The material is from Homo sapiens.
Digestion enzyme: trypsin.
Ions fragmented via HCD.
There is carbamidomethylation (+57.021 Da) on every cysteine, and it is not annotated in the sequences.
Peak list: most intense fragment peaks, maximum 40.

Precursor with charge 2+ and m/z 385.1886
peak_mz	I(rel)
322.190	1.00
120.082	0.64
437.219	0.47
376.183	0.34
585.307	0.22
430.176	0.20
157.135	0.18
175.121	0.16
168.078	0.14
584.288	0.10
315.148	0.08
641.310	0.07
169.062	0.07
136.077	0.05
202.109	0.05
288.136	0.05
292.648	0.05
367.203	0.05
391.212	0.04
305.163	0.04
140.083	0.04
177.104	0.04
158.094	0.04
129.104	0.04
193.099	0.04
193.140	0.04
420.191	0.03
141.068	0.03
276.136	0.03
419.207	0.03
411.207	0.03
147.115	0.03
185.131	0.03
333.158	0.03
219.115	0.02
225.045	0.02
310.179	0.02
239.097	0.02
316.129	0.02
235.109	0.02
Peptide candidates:
  QGFN(deam)FR (0.99)
Modifications: deamidation on N4; Calculated mass: 768.3555 Da; Error: +9.3 ppm; Share of listed intensity explained: 76%; Backbone bonds with an ion: 5 of 5; Protein's organism: Homo sapiens; Order not shown by the fragments: none
What each peak is: imm F at 120.08 | a2 at 158.09 | b2-H2O at 168.08 | b2-NH3 at 169.06 | y1 at 175.12 | y4^2+ at 292.65 | a3 at 305.16 | b3-H2O at 315.15 | b3-NH3 at 316.13 | y2 at 322.19 | b3 at 333.16 | prec-H2O^2+ at 376.18 | y3-H2O at 419.21 | y3-NH3 at 420.19 | b4-H2O at 430.18 | y3 at 437.22 | y4 at 584.29 | y5 at 641.31